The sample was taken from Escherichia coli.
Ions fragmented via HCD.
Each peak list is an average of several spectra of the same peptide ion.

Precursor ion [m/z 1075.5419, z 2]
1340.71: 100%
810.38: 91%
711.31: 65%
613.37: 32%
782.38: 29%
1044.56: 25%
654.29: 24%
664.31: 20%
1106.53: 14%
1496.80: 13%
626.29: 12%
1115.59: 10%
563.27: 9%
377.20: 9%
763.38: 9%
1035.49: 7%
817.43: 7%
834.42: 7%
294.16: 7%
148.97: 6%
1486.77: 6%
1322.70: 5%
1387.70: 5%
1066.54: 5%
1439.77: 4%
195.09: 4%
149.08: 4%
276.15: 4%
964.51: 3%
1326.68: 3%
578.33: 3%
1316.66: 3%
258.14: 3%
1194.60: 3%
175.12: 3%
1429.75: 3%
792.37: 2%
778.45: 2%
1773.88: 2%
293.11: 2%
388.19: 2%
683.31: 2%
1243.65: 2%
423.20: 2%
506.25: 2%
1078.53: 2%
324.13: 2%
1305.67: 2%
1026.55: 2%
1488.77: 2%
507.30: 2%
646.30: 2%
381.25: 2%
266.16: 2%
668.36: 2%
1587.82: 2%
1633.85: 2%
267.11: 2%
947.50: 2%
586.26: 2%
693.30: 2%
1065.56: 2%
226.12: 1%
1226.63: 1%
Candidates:
1) Q[-17.0265]IYEHGVPQAPLAVTGETEK (99%)
Modified residues: cyclisation to pyroglutamate on Q1; Formula: C96H148N24O32; Monoisotopic mass: 2149.0691 Da; Matched intensity: 89%; Cleavages seen: 16 of 19; Residues whose order the peaks leave open: Q1-Y3, E19-K20
What each peak is: HG internal = 195.09, PQ internal = 226.12, y2-18 = 258.14, EH internal = 267.11, y2 = 276.15, YE internal = 293.11, HGV internal = 294.16, EHG internal = 324.13, y3 = 377.20, PLAV internal = 381.25, b3 = 388.19, EHGV internal = 423.20, y4 = 506.25, PQAPL internal = 507.30, y5 = 563.27, PQAPLA internal = 578.33, a5 = 626.29, y6-18 = 646.30, b5 = 654.29, y6 = 664.31, a6 = 683.31, b6-18 = 693.30, b6 = 711.31, y7 = 763.38, a7 = 782.38, b7-18 = 792.37, b7 = 810.38, y16^2 = 817.43, y8 = 834.42, y9 = 947.50, y10-18 = 1026.55, b9 = 1035.49, y10 = 1044.56, prec-18^2 = 1066.54, a10 = 1078.53, b10 = 1106.53, y11 = 1115.59, y12-17 = 1226.63, y12 = 1243.65, b12 = 1316.66, y13-18 = 1322.70, y13 = 1340.71, b13 = 1387.70, y14 = 1439.77, b14 = 1486.77, y15 = 1496.80, b15 = 1587.82, y16 = 1633.85, b17 = 1773.88